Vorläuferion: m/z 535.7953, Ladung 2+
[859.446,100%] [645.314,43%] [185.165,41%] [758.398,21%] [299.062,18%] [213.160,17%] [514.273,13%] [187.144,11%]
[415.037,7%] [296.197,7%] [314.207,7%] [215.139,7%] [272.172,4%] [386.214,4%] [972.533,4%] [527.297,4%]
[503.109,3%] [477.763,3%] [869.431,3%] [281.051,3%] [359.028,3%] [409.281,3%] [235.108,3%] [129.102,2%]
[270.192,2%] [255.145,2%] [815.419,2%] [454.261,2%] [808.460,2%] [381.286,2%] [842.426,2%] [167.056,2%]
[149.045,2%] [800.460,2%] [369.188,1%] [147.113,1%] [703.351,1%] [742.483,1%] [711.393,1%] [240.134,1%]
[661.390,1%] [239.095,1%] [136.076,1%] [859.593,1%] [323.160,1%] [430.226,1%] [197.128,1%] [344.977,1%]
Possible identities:
* YPVHLWQK (90%)
Modifications: none
Chemical formula: C53H75N13O11
Calculated monoisotopic mass: 1069.5709 Da
Matched intensity: 2%
From protein: Large ribosomal subunit protein bL28m (Mrpl28, Q9D1B9)
Protein positions: 6-13
Neutral mass: 1069.576 Da
Marked peaks: 129.102 is y1-H2O+; 136.076 is imm Y; 147.113 is y1+; 454.261 is y7++; 711.393 is y5+
Further peaks fit a co-eluting peptide: VITIMQNPR, charge 2, m/z 536.30; its peaks: 213.160 is b2+; 272.172 is y2+; 314.207 is b3+; 386.214 is y3+; 514.273 is y4+; 645.314 is y5+; 758.398 is y6+; 859.446 is y7+; 972.533 is y8+

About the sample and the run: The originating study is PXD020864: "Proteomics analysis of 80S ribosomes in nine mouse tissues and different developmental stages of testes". Biological source: Mus musculus. Recorded for this sample: material: kidney; time: adult; extract: 80S ribosome (monosome) proteins. enzyme=trypsin. MS/MS on Orbitrap Fusion Lumos, fragmentation by HCD.